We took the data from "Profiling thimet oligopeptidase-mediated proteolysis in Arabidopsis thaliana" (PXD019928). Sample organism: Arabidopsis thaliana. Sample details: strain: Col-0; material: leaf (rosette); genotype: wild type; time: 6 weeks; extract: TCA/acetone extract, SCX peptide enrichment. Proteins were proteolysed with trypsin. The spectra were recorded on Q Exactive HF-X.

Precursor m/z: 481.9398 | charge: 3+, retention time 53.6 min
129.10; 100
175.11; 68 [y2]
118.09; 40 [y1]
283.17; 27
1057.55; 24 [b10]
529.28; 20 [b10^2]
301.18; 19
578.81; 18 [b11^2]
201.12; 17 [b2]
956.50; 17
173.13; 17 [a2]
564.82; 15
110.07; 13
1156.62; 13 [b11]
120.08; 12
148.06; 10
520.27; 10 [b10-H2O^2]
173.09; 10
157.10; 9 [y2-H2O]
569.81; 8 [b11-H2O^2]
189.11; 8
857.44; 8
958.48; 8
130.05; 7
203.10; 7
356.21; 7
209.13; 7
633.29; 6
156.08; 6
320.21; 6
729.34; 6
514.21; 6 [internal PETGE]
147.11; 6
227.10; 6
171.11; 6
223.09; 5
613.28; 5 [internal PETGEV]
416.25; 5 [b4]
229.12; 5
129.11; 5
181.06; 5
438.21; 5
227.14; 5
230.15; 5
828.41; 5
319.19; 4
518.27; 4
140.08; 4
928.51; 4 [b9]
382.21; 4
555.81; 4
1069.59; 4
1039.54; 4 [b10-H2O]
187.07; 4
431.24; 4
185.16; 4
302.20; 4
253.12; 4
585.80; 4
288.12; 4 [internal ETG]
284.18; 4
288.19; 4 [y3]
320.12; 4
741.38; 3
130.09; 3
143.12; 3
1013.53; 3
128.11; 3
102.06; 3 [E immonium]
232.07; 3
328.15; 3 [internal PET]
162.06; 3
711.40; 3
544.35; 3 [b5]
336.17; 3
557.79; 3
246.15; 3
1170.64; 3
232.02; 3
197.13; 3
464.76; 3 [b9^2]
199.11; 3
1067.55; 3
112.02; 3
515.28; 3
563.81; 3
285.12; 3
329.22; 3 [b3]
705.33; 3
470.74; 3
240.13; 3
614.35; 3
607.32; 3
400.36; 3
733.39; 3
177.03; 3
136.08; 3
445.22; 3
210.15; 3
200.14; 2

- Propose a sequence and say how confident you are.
  * VTKSKPETGEVIGV (99%)

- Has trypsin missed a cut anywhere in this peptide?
  Total missed: 1 (after K3).

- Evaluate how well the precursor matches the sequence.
  -0.3 ppm, based on a calculated m/z of 481.9400.

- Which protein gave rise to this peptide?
  Oxygen-evolving enhancer protein 1-1, chloroplastic (PSBO1, P23321), residues 289 to 302.